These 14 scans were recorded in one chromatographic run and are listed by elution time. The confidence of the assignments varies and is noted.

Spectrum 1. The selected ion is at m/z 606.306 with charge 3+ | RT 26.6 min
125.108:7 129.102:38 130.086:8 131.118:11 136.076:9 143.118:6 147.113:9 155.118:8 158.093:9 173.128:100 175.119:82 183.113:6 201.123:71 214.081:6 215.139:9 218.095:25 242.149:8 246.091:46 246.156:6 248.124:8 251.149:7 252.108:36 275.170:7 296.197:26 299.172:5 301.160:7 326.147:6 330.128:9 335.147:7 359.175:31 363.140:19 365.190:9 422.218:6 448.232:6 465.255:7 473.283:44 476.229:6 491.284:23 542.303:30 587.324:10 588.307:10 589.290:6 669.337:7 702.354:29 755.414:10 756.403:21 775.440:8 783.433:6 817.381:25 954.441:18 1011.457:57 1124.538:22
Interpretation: LSIQGGHLGHDNN(deam)GGIAR (prob. 0.95)
Mods: deamidation on N13
Precursor neutral mass: 1815.896 Da
Fragment assignments:
y1 175.119
y2 246.156
y5 473.283
y6 588.307
y7 702.354
y8 817.381
y9 954.441
y10 1011.457
y11 1124.538
b2 201.123
y1-NH3 158.093
b2-H2O 183.113
b3-H2O 296.197
a2 173.128
IQ internal 242.149
HL internal 251.149
GGH internal 252.108
IQG internal 299.172
GGHL internal 365.190

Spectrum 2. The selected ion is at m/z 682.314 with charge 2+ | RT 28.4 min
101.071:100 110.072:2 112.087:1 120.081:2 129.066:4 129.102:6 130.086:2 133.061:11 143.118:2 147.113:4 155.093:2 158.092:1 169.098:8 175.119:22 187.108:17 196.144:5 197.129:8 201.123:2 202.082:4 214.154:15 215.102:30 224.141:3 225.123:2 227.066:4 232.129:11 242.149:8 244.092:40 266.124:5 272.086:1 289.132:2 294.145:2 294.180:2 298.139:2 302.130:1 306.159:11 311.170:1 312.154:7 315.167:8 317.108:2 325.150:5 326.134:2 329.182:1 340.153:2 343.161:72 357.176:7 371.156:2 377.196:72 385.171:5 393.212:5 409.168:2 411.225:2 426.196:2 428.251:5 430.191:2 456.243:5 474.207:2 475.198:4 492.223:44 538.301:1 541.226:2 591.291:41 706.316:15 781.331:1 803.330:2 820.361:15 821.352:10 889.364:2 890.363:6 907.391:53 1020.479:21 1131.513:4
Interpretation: VDQLSNDVN(deam)AMR as its M+1 isotope (prob. 0.90)
Mods: deamidation on N9
Precursor neutral mass: 1362.613 Da (M+1 peak)
Fragment assignments:
y1 175.119
y2 306.159
y3 377.196
y4 492.223
y5 591.291
y6 706.316
y7 820.361
y8 907.391
y9 1020.479
b2 215.102
b3 343.161
b4 456.243
y1-NH3 158.092
y2-NH3 289.132
y4-NH3 475.198
y7-NH3 803.330
y8-NH3 890.363
y10-NH3 1131.513
b3-H2O 325.150
b3-NH3 326.134
a2 187.108
a3 315.167
a4 428.251
LS internal 201.123
SN internal 202.082
QL-CO internal 214.154
QL internal 242.149
DQ internal 244.092
QLS-H2O internal 311.170
SND internal 317.108
QLS internal 329.182
DQL internal 357.176
LSND internal 430.191
immonium Q 101.071
immonium R-NH3 112.087

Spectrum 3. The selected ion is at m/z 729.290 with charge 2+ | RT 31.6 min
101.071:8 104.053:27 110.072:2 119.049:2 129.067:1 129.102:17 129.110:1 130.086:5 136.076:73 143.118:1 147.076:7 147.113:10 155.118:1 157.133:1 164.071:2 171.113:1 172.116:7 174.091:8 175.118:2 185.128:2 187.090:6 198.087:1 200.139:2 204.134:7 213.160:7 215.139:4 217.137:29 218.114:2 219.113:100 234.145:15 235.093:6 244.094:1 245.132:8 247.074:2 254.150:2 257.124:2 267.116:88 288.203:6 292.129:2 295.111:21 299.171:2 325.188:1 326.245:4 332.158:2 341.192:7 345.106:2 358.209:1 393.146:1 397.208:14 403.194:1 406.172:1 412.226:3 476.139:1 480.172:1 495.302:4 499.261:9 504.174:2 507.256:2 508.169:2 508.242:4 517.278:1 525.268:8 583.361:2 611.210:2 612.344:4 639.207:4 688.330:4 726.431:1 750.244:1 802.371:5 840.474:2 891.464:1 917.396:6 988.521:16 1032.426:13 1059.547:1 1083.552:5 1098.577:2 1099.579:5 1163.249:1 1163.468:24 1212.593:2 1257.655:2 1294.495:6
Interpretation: YMMDN(deam)NYQYSK (prob. 0.98)
Mods: deamidation on N5
Precursor neutral mass: 1456.565 Da
Fragment assignments:
y1 147.113
y2 234.145
y3 397.208
y4 525.268
y5 688.330
y6 802.371
y7 917.396
y8 1032.426
y9 1163.468
y10 1294.495
b2 295.111
y1-H2O 129.102
y1-NH3 130.086
y4-H2O 507.256
y4-NH3 508.242
a2 267.116
MD internal 247.074
YQ internal 292.129
DN(deam)N internal 345.106
NYQ internal 406.172
DN(deam)NY internal 508.169
immonium Q 101.071
immonium M 104.053
immonium Y 136.076

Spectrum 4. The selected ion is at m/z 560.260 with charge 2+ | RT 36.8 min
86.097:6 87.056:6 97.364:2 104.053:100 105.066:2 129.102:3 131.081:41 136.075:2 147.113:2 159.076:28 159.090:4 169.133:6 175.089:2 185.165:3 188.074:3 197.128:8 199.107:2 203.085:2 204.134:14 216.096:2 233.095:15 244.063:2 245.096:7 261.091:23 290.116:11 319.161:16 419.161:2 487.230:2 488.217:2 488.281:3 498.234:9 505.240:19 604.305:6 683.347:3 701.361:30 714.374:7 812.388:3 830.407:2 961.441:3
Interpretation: SAMEPVWN(deam)GK (prob. 0.99)
Mods: deamidation on N8
Precursor neutral mass: 1118.505 Da
Fragment assignments:
y1 147.113
y2 204.134
y3 319.161
y4 505.240
y5 604.305
y6 701.361
y7 830.407
y8 961.441
b2 159.076
b3 290.116
b4 419.161
y1-H2O 129.102
y4-H2O 487.230
y4-NH3 488.217
y7-H2O 812.388
a2 131.081
PV-CO internal 169.133
AM-CO internal 175.089
PV internal 197.128
AM internal 203.085
ME-CO internal 233.095
ME internal 261.091
PVWN(deam) internal 498.234
immonium M 104.053
immonium W 159.090

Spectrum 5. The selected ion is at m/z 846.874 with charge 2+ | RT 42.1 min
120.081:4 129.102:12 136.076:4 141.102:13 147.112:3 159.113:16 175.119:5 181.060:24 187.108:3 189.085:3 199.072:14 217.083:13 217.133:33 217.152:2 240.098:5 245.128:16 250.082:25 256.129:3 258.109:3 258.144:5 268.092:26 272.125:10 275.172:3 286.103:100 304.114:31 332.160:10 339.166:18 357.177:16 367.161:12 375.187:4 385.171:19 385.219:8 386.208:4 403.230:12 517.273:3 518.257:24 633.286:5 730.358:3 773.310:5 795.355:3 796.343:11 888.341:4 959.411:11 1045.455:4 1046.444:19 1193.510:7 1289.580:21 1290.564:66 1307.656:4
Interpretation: ESSVPFSYYDN(deam)QQK (prob. 0.99)
Mods: deamidation on N11
Precursor neutral mass: 1691.733 Da
Fragment assignments:
y1 147.112
y2 275.172
y3 403.230
y4 518.257
y5 633.286
y6 796.343
y7 959.411
y8 1046.444
y9 1193.510
y10 1290.564
b2 217.083
b3 304.114
y1-H2O 129.102
y2-NH3 258.144
y3-H2O 385.219
y3-NH3 386.208
b2-H2O 199.072
b3-H2O 286.103
b4-H2O 385.171
a2 189.085
SV-CO internal 159.113
SV internal 187.108
PF-CO internal 217.133
PF internal 245.128
PFS internal 332.160
PFSYYD internal 773.310
immonium F 120.081
immonium Y 136.076

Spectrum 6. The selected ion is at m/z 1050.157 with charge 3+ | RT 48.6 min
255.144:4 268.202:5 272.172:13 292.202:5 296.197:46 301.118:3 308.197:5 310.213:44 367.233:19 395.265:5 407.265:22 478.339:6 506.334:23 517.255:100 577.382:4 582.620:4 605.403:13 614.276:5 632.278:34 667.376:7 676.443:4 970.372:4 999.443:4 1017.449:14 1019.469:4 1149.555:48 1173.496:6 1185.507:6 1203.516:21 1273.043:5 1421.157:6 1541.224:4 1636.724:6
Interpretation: VPLPVVAQTAPEQQEENN(deam)ADNRDN(deam)GGMPR (prob. 0.70) or VPLPVVAQTAPEQQEEN(deam)NADNRDN(deam)GGMPR (prob. 0.10) or none of these (prob. 0.20)
Precursor neutral mass: 3147.449 Da
Fragment assignments, assuming the first:
y2 272.172
y5 517.255
y6 632.278
y9 1017.449
y11 1203.516
b3 310.213
b4 407.265
b5 506.334
b6 605.403
b7 676.443
y2-NH3 255.144
y9-H2O 999.443
y11-H2O 1185.507
b3-H2O 292.202
a5 478.339
PVV internal 296.197
PLP internal 308.197
PVVA internal 367.233

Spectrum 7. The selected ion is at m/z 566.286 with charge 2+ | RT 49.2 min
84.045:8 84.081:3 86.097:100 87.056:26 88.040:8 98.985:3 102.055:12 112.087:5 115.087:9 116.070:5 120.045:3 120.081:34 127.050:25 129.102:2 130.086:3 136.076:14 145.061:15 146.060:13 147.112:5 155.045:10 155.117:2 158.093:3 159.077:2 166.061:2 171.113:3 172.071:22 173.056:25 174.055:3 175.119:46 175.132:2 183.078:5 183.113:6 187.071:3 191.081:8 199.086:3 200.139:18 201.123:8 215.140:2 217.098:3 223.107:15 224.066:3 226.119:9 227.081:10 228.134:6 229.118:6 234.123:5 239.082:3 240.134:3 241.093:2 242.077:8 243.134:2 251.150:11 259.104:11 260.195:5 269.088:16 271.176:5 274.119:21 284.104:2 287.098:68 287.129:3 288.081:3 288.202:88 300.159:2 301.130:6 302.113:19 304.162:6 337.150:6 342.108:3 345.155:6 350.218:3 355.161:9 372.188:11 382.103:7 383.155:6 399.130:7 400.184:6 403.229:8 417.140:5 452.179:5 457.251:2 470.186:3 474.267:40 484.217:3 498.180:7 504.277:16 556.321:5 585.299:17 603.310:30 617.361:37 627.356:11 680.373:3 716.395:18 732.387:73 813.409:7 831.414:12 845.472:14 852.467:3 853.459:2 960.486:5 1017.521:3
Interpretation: NGN(deam)IDLTDLR (prob. 0.95)
Mods: deamidation on N3
Precursor neutral mass: 1130.557 Da
Fragment assignments:
y1 175.119
y2 288.202
y3 403.229
y4 504.277
y5 617.361
y6 732.387
y7 845.472
y9 1017.521
b2 172.071
b3 287.098
b4 400.184
y1-NH3 158.093
y2-NH3 271.176
b2-NH3 155.045
b3-H2O 269.088
b4-NH3 383.155
b5-NH3 498.180
a1 87.056
a3 259.104
a4 372.188
GN(deam)-CO internal 145.061
GN(deam) internal 173.056
N(deam)I-CO internal 201.123
LT internal 215.140
N(deam)I internal 229.118
immonium L/I 86.097
immonium D 88.040
immonium R-NH3 112.087

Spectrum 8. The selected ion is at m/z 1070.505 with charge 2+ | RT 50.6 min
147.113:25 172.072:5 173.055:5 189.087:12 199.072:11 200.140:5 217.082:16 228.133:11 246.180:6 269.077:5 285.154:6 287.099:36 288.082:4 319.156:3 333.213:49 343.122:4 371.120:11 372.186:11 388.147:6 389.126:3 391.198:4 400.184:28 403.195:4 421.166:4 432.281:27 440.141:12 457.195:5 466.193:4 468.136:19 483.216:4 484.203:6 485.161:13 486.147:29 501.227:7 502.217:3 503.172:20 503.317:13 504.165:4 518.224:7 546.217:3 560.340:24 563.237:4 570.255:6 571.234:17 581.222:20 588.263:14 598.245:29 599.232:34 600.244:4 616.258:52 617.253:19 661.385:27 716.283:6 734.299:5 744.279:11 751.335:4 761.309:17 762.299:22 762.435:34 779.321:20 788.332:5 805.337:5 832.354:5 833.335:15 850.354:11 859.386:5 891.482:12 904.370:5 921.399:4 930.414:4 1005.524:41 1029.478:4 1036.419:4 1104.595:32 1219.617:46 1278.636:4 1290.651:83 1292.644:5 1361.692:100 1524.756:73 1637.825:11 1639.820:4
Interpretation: DTN(deam)GNLYAADVNETTGAVSVK (prob. 0.90) or DTNGN(deam)LYAADVNETTGAVSVK (prob. 0.10)
Mods: deamidation on N3
Precursor neutral mass: 2138.995 Da
Fragment assignments, assuming the first:
y1 147.113
y2 246.180
y3 333.213
y4 432.281
y5 503.317
y6 560.340
y7 661.385
y8 762.435
y9 891.482
y10 1005.524
y11 1104.595
y12 1219.617
y13 1290.651
y14 1361.692
y15 1524.756
y16 1637.825
b2 217.082
b4 389.126
b5 503.172
b6 616.258
b7 779.321
b8 850.354
b9 921.399
b10 1036.419
b2-H2O 199.072
b4-H2O 371.120
b5-H2O 485.161
b5-NH3 486.147
b6-H2O 598.245
b6-NH3 599.232
b7-H2O 761.309
b7-NH3 762.299
b8-H2O 832.354
b8-NH3 833.335
b9-NH3 904.370
a2 189.087
a6 588.263
GN internal 172.072
N(deam)G internal 173.055
NL-CO internal 200.140
NL internal 228.133
GNL internal 285.154
N(deam)GN internal 287.099
TN(deam)GN internal 388.147
NLY internal 391.198
N(deam)GNL internal 400.184

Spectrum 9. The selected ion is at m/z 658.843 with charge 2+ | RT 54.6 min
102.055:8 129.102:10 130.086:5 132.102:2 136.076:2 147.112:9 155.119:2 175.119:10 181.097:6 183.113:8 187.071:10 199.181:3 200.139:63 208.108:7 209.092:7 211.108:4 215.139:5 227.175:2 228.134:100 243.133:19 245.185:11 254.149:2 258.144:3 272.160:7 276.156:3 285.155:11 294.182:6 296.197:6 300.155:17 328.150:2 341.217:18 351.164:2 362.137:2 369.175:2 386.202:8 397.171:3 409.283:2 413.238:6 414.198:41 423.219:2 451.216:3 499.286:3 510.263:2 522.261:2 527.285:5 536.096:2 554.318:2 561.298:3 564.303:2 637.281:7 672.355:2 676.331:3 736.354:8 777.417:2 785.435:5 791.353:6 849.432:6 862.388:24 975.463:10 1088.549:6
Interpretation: LNLLADDSLADR as its M+1 isotope (prob. 0.90)
Mods: none
Precursor neutral mass: 1315.671 Da (M+1 peak)
Fragment assignments:
y1 175.119
y5 561.298
y6 676.331
y7 791.353
y8 862.388
y9 975.463
y10 1088.549
b2 228.134
b3 341.217
b2-NH3 211.108
a2 200.139
AD internal 187.071
LL-CO internal 199.181
LL internal 227.175
SLA-H2O internal 254.149
SLA internal 272.160
LAD internal 300.155
LLAD internal 413.238

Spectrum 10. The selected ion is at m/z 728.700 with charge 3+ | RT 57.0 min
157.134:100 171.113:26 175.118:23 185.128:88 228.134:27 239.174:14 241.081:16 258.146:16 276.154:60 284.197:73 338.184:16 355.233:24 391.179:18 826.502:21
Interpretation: ALVAVN(deam)LASEEPYHNALN(deam)EK (prob. 0.40) or ALVAVNLASEEPYHN(deam)ALN(deam)EK (prob. 0.35) or none of these (prob. 0.25)
Precursor neutral mass: 2183.078 Da
Fragment assignments, assuming the first:
y2 276.154
y3 391.179
b2 185.128
b3 284.197
b4 355.233
y2-H2O 258.146
a2 157.134
VA internal 171.113

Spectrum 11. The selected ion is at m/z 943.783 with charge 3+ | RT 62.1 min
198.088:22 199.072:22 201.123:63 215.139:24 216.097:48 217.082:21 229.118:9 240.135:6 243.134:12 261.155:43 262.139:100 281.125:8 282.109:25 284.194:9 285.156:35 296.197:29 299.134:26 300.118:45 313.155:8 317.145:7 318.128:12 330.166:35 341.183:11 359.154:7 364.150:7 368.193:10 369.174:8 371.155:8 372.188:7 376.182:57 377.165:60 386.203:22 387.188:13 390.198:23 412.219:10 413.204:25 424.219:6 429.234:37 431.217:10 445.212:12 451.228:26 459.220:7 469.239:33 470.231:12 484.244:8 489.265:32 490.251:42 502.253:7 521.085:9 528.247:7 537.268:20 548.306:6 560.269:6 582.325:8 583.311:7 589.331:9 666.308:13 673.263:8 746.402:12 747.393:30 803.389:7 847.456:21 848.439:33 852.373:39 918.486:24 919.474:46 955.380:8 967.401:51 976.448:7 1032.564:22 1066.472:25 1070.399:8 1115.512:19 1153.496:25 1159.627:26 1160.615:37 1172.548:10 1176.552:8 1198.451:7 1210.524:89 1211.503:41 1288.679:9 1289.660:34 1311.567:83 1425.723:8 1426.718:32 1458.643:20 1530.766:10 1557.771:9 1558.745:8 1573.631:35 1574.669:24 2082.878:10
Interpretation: AVNTTLN(deam)GGEQWMHEGAIATGTVIN(deam)DK (prob. 0.95)
Mods: deamidation on N7 and deamidation on N25
Precursor neutral mass: 2828.327 Da
Fragment assignments:
y2 262.139
y3 377.165
y4 490.251
y7 747.393
y8 848.439
y9 919.474
y10 1032.564
y12 1160.615
y13 1289.660
y14 1426.718
y15 1557.771
y21(2+) 1115.512
b3 285.156
b4 386.203
y3-H2O 359.154
y9-H2O(2+) 451.228
b4-H2O 368.193
b4-NH3 369.174
b5-H2O 469.239
b5-NH3 470.231
b6-H2O 582.325
b6-NH3 583.311
NTT-H2O internal 299.134
NTT internal 317.145
TLN(deam) internal 330.166
TLN(deam)G internal 387.188
TVIN(deam) internal 429.234
TTLN(deam) internal 431.217

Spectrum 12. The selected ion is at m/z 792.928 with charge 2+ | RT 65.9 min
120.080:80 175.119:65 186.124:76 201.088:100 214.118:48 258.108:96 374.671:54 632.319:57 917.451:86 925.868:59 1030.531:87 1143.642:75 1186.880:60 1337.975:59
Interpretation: AEGALLIN(deam)AVGVDDVK (prob. 0.85) or none of these (prob. 0.15)
Mods: deamidation on N8
Precursor neutral mass: 1583.841 Da
Fragment assignments:
y6 632.319
y9 917.451
y10 1030.531
y11 1143.642
b2 201.088
b3 258.108

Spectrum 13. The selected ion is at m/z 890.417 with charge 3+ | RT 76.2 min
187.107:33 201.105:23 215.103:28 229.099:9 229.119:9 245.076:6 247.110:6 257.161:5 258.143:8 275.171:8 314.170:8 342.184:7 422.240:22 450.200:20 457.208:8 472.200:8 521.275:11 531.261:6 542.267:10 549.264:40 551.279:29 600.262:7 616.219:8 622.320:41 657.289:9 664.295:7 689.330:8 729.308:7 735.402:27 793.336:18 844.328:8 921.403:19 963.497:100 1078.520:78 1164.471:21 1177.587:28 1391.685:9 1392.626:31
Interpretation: YTQGVDEQGN(deam)AIDVVDPMLAEFQK as its M+1 isotope (prob. 0.80) or YTQGVDEQ(deam)GNAIDVVDPMLAEFQK as its M+1 isotope (prob. 0.05)
Precursor neutral mass: 2668.229 Da (M+1 peak)
Fragment assignments, assuming the first:
y2 275.171
y3 422.240
y4 551.279
y5 622.320
y6 735.402
y8 963.497
y9 1078.520
y10 1177.587
y12 1391.685
b4 450.200
b5 549.264
b6 664.295
b7 793.336
b8 921.403
b11 1164.471
y2-H2O 257.161
y2-NH3 258.143
b2-H2O 247.110
b5-H2O 531.261
a5 521.275
VD-CO internal 187.107
PM-CO internal 201.105
VD internal 215.103
PM internal 229.099
ID internal 229.119
DE internal 245.076
DVV internal 314.170
PML internal 342.184
VDEQ internal 472.200
PMLAE internal 542.267
PMLAEF internal 689.330

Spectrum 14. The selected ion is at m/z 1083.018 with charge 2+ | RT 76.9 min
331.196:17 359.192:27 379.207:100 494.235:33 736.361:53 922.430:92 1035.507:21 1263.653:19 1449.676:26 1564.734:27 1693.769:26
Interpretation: ISTGIEDGEDLIADLEN(deam)GFR (prob. 0.90)
Mods: deamidation on N17
Precursor neutral mass: 2164.021 Da
Fragment assignments:
y3 379.207
y4 494.235
y6 736.361
y8 922.430
y9 1035.507
y13 1449.676
y15 1693.769
b4 359.192
a4 331.196

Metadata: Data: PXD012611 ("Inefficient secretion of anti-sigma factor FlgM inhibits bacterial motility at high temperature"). The biological source of the sample is Escherichia coli. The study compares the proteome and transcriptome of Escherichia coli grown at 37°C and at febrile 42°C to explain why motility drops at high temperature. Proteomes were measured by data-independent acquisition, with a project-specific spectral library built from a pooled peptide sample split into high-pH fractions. Experimental condition: run type: fraction series; material: cells; pool: peptides of all growth temperatures (37°C and 42°C); extract: high pH reversed-phase peptide fraction. Enzyme: trypsin. Acquisition was done on Q Exactive.